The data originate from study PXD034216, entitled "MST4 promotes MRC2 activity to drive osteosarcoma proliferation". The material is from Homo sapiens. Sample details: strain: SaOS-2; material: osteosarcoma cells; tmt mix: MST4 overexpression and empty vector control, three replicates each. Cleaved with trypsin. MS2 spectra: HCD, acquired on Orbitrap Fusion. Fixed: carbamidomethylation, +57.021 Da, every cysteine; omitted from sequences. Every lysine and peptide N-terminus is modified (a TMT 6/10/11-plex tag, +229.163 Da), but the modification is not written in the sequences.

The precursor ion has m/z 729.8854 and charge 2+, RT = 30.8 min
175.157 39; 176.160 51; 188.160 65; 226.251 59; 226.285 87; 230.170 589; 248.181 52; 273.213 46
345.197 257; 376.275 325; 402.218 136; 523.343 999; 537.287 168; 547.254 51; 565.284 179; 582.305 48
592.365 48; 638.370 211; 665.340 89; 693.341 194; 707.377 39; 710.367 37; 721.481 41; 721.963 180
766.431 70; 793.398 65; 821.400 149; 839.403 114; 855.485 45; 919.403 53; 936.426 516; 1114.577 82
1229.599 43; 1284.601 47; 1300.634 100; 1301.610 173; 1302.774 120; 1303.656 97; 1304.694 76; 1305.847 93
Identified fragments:
y1 376.275
y2 523.343
y3 638.370
y4 766.431
y7 1114.577
b1 345.197
b2 402.218
b3 565.284
b4 693.341
b5 821.400
b6 936.426
b6-NH3 919.403
a3 537.287
cleaved tag 230.170
Proposed sequence: DGYQQN[+0.9840]FK 0.99
Monoisotopic mass: 1457.7556 Da
Share of listed intensity explained: 67%
Bond coverage: 7 of 7
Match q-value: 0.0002
Organism: Homo sapiens